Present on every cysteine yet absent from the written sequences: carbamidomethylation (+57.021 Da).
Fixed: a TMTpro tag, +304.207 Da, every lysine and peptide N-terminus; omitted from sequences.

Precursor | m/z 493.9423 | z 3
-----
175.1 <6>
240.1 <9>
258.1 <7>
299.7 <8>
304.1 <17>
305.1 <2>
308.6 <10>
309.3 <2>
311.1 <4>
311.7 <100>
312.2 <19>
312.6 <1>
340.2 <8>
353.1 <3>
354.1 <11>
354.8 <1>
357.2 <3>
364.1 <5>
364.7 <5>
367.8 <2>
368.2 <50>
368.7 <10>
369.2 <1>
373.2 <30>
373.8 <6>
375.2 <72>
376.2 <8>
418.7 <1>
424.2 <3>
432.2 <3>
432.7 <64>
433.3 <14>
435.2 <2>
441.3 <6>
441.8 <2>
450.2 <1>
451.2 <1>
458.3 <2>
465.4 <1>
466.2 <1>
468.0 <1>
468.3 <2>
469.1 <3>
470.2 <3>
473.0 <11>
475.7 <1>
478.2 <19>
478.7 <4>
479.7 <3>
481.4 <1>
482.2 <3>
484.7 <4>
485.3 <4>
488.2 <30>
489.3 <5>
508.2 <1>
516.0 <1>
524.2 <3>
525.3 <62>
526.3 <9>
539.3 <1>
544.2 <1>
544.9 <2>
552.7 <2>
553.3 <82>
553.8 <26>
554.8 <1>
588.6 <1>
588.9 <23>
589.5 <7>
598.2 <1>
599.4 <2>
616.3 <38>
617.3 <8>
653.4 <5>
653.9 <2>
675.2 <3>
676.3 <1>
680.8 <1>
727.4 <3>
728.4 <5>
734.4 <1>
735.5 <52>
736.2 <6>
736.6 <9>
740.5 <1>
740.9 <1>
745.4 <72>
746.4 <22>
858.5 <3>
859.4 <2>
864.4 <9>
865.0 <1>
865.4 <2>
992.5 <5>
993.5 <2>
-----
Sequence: GYPIEQLAER [very high]
PTMs: only the fixed ones
Elemental formula: C60[13C]7H107N15[15N]2O20
Monoisotopic mass: 1478.8054 Da
Cleavages seen: 8 of 9
Observed mass: 1478.805 Da
Order not shown by the fragments: G1-Y2
Peak labels: y1 (175.1); y2 (304.1); y3 (375.2); y4 (488.2); y5 (616.3); y5^2+ (308.6); y6 (745.4); y6^2+ (373.2); y7 (858.5); y8^2+ (478.2); b2 (525.3); b3^2+ (311.7); b4 (735.5); b4^2+ (368.2); b5 (864.4); b5^2+ (432.7); b6 (992.5); b7^2+ (553.3); b8^2+ (588.9); b9^2+ (653.4); y3-18 (357.2); y6-17 (728.4); y3 M+1 (376.2); y4 M+1 (489.3); b2 M+1 (526.3); y5 M+1 (617.3); y6 M+1 (746.4); y7 M+1 (859.4); b6 M+1 (993.5)

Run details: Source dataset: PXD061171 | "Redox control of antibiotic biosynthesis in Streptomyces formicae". Derived from Streptomyces formicae. Sample details: material: whole-cell biomass; medium: SFM agar; time: 5 days growth. Protein digestion was performed with trypsin. Spectra were acquired by CID fragmentation; the instrument was Orbitrap Eclipse. Fragment masses are of low resolution, good to about 0.5 m/z.